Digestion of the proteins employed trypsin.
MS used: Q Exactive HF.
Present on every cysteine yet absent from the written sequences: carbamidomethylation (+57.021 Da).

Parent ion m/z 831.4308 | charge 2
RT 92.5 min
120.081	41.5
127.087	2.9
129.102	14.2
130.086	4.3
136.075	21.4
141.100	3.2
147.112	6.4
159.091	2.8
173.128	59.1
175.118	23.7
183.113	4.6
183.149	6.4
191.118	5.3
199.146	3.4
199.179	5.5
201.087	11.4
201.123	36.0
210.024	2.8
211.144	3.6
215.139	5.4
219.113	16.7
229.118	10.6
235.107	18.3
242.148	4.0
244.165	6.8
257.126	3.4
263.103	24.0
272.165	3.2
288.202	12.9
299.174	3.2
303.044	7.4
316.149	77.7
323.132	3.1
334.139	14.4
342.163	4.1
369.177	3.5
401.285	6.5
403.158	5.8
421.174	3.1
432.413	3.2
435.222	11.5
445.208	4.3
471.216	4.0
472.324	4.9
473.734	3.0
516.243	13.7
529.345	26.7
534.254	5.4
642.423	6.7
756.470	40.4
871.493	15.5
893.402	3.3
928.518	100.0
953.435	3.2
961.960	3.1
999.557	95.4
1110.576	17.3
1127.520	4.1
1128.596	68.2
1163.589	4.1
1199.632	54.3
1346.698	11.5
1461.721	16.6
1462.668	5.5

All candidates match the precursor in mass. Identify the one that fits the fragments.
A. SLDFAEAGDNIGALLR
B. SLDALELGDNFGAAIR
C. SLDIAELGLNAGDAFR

Option A. In terms of matched b and y ions, the counts are 17 for A, 6 for B and 5 for C.

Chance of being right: 0.99
What each peak is: 120.081 -> immonium F, 173.128 -> a2, 175.118 -> y1, 183.113 -> b2-H2O, 191.118 -> internal-FA-CO, 201.087 -> internal-AE, 201.123 -> b2, 219.113 -> internal-FA, 229.118 -> internal-LD, 235.107 -> internal-DF-CO, 242.148 -> internal-IGA, 263.103 -> internal-DF, 288.202 -> y2, 316.149 -> b3, 334.139 -> internal-DFA, 401.285 -> y3, 445.208 -> b4-H2O, 472.324 -> y4, 516.243 -> b5-H2O, 529.345 -> y5, 534.254 -> b5, 642.423 -> y6, 756.470 -> y7, 871.493 -> y8, 928.518 -> y9, 999.557 -> y10, 1110.576 -> y11-H2O, 1128.596 -> y11, 1199.632 -> y12, 1346.698 -> y13, 1461.721 -> y14